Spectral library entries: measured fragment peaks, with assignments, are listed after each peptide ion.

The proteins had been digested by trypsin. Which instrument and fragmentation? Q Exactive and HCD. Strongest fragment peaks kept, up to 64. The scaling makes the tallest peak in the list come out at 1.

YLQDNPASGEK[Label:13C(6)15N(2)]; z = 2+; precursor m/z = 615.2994
BEGIN PEAKS
* 101.0716 -> 0.34 "imm Q"
* 110.0718 -> 0.08
* 120.0813 -> 0.09
* 129.1030 -> 0.24
* 136.0760 -> 1.00 "imm Y"
* 137.1168 -> 0.39 "y1-18"
* 147.1137 -> 0.06
* 155.1276 -> 0.21 "y1"
* 178.0536 -> 0.08
* 183.1460 -> 0.06
* 185.1270 -> 0.43
* 197.1299 -> 0.06
* 201.1235 -> 0.06
* 215.1403 -> 0.06
* 244.0937 -> 0.09 "internal-QD"
* 249.1594 -> 0.48 "a2"
* 277.1548 -> 0.08 "b2"
* 374.1553 -> 0.10
* 377.2399 -> 0.10
* 412.8763 -> 0.12
* 428.2231 -> 0.11 "y4"
* 430.8868 -> 0.12
* 596.3161 -> 0.28 "y6"
* 710.3539 -> 0.08 "y7"
* 936.4132 -> 0.11 "y9-17"
* 953.4361 -> 0.24 "y9"
END PEAKS
How sure: 0.99

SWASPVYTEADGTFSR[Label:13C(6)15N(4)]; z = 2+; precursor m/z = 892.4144
BEGIN PEAKS
* 115.0508 -> 0.10
* 120.0814 -> 0.09 "imm F"
* 129.1026 -> 0.08
* 130.0655 -> 0.29
* 132.0810 -> 0.14
* 136.0764 -> 0.10 "imm Y"
* 137.1168 -> 0.14
* 169.0982 -> 0.08
* 169.1340 -> 0.15 "internal-PV-28"
* 185.0934 -> 0.12 "internal-SP"
* 185.1265 -> 0.09 "y1"
* 187.0872 -> 0.14
* 197.1288 -> 0.15 "internal-PV"
* 213.0873 -> 0.15
* 246.1256 -> 0.74 "a2"
* 251.1025 -> 0.16
* 266.1567 -> 0.09
* 272.1610 -> 0.08 "y2"
* 274.1190 -> 1.00 "b2"
* 345.1571 -> 0.37 "b3"
* 360.1551 -> 0.09
* 432.1848 -> 0.09 "b4"
* 577.2978 -> 0.50 "y5"
* 600.7297 -> 0.09
* 710.7791 -> 0.10
* 720.3408 -> 0.12 "y13(2+)"
* 752.8622 -> 0.10
* 763.3458 -> 0.10 "y7"
* 993.4418 -> 0.38 "y9"
* 1156.5099 -> 0.15 "y10"
* 1255.5662 -> 0.11 "y11"
* 1352.6582 -> 0.58 "y12"
* 1353.6229 -> 0.26
* 1439.6448 -> 0.11 "y13"
END PEAKS
How sure: 0.99

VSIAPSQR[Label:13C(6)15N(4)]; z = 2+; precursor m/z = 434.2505
BEGIN PEAKS
* 101.0717 -> 0.23 "imm Q"
* 102.0556 -> 0.24
* 104.0534 -> 0.08
* 110.0719 -> 0.75
* 115.0871 -> 0.07
* 120.0811 -> 0.84
* 120.0952 -> 0.09
* 127.0869 -> 0.08
* 129.0663 -> 0.07
* 129.1026 -> 0.57
* 130.0871 -> 0.07
* 131.1186 -> 0.07
* 136.0759 -> 0.62
* 137.1039 -> 0.30
* 137.1167 -> 0.75
* 141.1027 -> 0.06
* 143.1185 -> 0.16
* 147.1133 -> 0.24
* 155.1271 -> 0.29
* 157.1337 -> 0.16
* 159.1130 -> 0.40 "a2"
* 169.0974 -> 0.08 "b2-18"
* 171.0771 -> 0.15
* 173.1292 -> 0.57
* 173.1428 -> 0.06
* 175.1195 -> 0.35
* 178.0535 -> 0.18
* 185.1277 -> 0.66 "y1"
* 187.1083 -> 0.30 "b2"
* 197.1291 -> 0.20
* 201.1242 -> 0.20
* 206.0310 -> 0.06
* 210.9505 -> 0.17
* 219.9962 -> 0.06
* 234.1339 -> 0.08
* 244.1663 -> 0.06
* 249.1399 -> 0.21 "y4(2+)"
* 256.1747 -> 0.08
* 282.1812 -> 0.42 "b3-18"
* 282.9935 -> 0.54
* 289.0007 -> 0.06
* 300.5204 -> 0.06
* 305.1958 -> 0.22
* 307.0089 -> 0.70
* 317.2175 -> 0.08
* 328.4987 -> 0.59
* 329.4976 -> 0.19
* 348.7245 -> 0.08
* 360.2194 -> 0.07
* 387.2241 -> 0.10
* 400.2233 -> 0.07 "y3"
* 416.8622 -> 0.07
* 472.3222 -> 0.20
* 497.2715 -> 1.00 "y4"
* 498.2676 -> 0.18
* 537.2980 -> 0.09
* 568.3099 -> 0.63 "y5"
* 609.3798 -> 0.25
* 615.3483 -> 0.28
* 627.3413 -> 0.09
* 681.3945 -> 0.32 "y6"
* 755.3992 -> 0.06
* 768.4280 -> 0.37 "y7"
* 769.4202 -> 0.16
END PEAKS
How sure: 0.99

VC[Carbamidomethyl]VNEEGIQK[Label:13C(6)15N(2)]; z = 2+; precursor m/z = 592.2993
BEGIN PEAKS
* 101.0716 -> 0.34 "imm Q"
* 102.0558 -> 0.28 "imm E"
* 110.0720 -> 0.24
* 117.1026 -> 0.67
* 120.0813 -> 0.34
* 129.1027 -> 0.20
* 133.0435 -> 0.09 "imm C(cam)"
* 136.0762 -> 1.00
* 137.1041 -> 0.38
* 137.1169 -> 0.79 "y1-18"
* 143.1181 -> 0.31
* 147.1143 -> 0.06
* 155.1277 -> 0.41 "y1"
* 160.0429 -> 0.07
* 171.1131 -> 0.07
* 173.1291 -> 0.35
* 175.1198 -> 0.07
* 178.0535 -> 0.23
* 185.1280 -> 0.28
* 185.1652 -> 0.08
* 187.0725 -> 0.05
* 187.1076 -> 0.05
* 187.1448 -> 0.78
* 199.1083 -> 0.09
* 201.1237 -> 0.19
* 210.0253 -> 0.06
* 215.1397 -> 0.37
* 217.0830 -> 0.08
* 227.0671 -> 0.06
* 228.1353 -> 0.06
* 230.0812 -> 0.05
* 232.1119 -> 0.60 "a2"
* 239.0959 -> 0.06
* 242.1521 -> 0.05
* 243.0802 -> 0.18
* 249.1595 -> 0.43
* 251.1497 -> 0.06
* 260.1071 -> 0.71 "b2"
* 265.1735 -> 0.06 "y2-18"
* 266.1594 -> 0.28 "y2-17"
* 268.1659 -> 0.08
* 283.1859 -> 0.19 "y2"
* 285.0105 -> 0.23
* 298.2110 -> 0.18
* 299.0625 -> 0.08
* 355.0709 -> 0.40
* 453.2910 -> 0.21 "y4"
* 472.2481 -> 0.36
* 521.2453 -> 0.06
* 527.8100 -> 0.06
* 573.9578 -> 0.09
* 582.3340 -> 0.15 "y5"
* 583.2779 -> 0.06
* 584.2778 -> 0.08
* 626.3738 -> 0.07
* 711.3794 -> 0.07 "y6"
* 825.4196 -> 0.36 "y7"
* 843.3985 -> 0.15
* 906.4081 -> 0.18
* 924.4893 -> 0.45 "y8"
* 925.4810 -> 0.16
* 943.4781 -> 0.09
* 971.4328 -> 0.08
* 972.4574 -> 0.09
END PEAKS
How sure: 0.99